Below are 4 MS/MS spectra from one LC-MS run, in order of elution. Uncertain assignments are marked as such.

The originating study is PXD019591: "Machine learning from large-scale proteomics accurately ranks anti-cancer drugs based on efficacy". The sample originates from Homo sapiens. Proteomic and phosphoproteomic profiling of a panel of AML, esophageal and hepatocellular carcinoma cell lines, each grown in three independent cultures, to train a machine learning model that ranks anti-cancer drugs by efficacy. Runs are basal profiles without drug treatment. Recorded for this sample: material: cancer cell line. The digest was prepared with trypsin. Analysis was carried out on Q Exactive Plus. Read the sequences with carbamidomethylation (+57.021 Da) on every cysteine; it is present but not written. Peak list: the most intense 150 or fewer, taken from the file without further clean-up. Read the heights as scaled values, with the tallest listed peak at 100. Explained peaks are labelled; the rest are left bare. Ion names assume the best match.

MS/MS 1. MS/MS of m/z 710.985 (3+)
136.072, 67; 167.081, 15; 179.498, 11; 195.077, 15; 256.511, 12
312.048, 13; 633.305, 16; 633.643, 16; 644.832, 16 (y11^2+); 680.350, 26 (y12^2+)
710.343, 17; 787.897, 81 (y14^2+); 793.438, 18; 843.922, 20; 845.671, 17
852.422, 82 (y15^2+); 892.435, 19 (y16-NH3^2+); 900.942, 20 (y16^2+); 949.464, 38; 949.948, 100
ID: YS(+79.97)PESQAQSVHHQRPGSR, 0.50 / Y(+79.97)SPESQAQSVHHQRPGSR, 0.40

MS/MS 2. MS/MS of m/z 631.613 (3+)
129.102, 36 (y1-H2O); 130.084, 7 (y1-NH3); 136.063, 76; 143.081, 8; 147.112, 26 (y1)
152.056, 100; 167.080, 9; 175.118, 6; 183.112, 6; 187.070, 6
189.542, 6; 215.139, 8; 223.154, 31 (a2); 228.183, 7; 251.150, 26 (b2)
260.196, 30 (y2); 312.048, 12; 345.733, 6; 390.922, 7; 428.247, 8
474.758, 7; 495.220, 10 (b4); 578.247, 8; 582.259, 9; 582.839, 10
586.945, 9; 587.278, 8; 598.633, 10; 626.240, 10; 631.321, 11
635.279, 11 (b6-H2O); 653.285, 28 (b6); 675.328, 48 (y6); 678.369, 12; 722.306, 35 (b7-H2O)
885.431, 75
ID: HIEDTGST(+79.97)PSIGENDLK, 0.60 / HIEDTGS(+79.97)TPSIGENDLK, 0.15 / HIEDTGSTPS(+79.97)IGENDLK, 0.10

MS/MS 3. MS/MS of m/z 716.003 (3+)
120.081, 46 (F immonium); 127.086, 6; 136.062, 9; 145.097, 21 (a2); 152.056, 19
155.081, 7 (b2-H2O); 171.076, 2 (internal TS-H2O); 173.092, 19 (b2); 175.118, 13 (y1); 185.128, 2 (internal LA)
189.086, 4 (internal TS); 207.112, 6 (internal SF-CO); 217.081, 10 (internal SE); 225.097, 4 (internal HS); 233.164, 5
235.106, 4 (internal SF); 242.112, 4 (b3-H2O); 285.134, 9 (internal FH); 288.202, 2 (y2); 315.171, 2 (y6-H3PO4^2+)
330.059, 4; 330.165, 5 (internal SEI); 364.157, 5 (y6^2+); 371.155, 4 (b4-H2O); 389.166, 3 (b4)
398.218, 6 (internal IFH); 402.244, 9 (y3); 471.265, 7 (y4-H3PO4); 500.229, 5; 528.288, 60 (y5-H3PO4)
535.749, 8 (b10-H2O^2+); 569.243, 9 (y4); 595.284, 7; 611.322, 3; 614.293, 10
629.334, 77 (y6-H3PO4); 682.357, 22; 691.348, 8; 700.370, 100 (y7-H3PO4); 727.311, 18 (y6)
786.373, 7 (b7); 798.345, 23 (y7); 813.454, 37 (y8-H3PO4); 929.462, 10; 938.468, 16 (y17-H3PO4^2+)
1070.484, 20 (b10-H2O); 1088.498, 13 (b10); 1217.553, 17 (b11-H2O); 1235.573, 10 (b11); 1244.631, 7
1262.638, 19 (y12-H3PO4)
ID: ATSEIFHSQSFLATGS(+79.97)NLR, 0.99

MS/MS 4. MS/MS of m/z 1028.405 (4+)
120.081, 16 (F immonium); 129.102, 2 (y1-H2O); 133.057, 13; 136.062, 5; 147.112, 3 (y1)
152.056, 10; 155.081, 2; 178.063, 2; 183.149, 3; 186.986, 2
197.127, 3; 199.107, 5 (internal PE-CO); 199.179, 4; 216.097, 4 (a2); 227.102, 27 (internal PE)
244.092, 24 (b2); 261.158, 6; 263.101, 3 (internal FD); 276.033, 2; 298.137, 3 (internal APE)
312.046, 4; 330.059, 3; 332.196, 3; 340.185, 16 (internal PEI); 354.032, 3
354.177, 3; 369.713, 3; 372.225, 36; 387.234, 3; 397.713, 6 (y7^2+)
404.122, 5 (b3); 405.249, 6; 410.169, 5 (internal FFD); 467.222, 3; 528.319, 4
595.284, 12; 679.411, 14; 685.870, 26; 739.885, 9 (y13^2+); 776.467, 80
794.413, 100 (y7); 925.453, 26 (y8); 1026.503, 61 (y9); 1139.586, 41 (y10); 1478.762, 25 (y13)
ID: DQCCS(+79.97)GKGDMSDEDDENEFFDAPEIITMPENLGHK, 0.30 / DQCCSGKGDMS(+79.97)DEDDENEFFDAPEIITMPENLGHK, 0.25 / something unlisted, 0.45